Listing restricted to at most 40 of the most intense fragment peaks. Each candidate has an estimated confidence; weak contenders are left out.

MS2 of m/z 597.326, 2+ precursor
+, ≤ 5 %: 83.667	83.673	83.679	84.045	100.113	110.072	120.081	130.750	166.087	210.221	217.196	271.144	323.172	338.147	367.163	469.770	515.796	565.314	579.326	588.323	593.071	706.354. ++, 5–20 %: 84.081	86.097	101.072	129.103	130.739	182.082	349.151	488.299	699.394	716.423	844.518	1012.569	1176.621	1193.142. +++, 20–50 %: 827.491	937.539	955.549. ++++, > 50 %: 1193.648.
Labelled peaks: 84.05 -> Imm-Q-17 | 84.08 -> Imm-K-17 | 86.10 -> Imm-L/I | 101.07 -> Imm-Q | 120.08 -> Imm-F | 182.08 -> y1 | 349.15 -> y3-18 | 367.16 -> y3 | 469.77 -> b8-17^2+ | 488.30 -> b4 | 588.32 -> p-18^2+ | 699.39 -> b6 | 706.35 -> y6 | 827.49 -> b7 | 937.54 -> b8-18 | 955.55 -> b8 | 1012.57 -> b9 | 1193.65 -> p
Ranked matches:
1. IRAFPNKQGY [0.99]
Modified residues: none
Chemical formula: C55H84N16O14
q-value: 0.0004
Protein match: Mitotic checkpoint protein BUB3 (BUB3, O43684)
Measured neutral mass: 1192.637 Da

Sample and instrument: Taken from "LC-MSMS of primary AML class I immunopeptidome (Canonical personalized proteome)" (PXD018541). In terms of species, the sample is from Homo sapiens. Which protease was used? None; the peptides were measured undigested. Which instrument? Q Exactive HF.